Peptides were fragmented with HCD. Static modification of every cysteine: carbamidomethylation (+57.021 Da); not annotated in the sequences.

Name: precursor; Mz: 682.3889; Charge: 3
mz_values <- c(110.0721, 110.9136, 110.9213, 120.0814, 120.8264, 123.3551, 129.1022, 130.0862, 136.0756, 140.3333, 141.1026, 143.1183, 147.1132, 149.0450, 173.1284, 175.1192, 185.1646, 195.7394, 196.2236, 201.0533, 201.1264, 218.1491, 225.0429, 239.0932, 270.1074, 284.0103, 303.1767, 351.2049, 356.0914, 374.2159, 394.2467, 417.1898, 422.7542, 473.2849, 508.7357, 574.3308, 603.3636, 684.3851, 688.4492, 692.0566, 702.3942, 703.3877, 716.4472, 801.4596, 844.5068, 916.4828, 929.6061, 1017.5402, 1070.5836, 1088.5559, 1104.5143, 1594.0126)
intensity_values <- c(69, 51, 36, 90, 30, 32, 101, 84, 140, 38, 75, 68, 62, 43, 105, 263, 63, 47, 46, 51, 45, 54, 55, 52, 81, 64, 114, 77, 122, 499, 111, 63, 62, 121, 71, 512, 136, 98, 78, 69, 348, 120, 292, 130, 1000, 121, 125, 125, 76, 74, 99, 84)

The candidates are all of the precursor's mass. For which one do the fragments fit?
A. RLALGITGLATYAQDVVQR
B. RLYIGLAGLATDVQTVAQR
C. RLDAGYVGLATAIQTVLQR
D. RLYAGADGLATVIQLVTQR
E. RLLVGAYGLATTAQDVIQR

RLYIGLAGLATDVQTVAQR, option B. Ion matches (b and y): 2 for A, 14 for B, 2 for C, 2 for D and 2 for E.

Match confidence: 99%
Peak labels:
  844.5068 b8
  574.3308 y5
  374.2159 y3
  702.3942 y6
  716.4472 b6
  175.1192 y1
  136.0756 Imm-Y
  603.3636 b5
  801.4596 y7
  1017.5402 y9
  916.4828 y8
  473.2849 y4
  303.1767 y2
  394.2467 b7²⁺
  684.3851 y6-H2O
  688.4492 a6
  422.7542 b8²⁺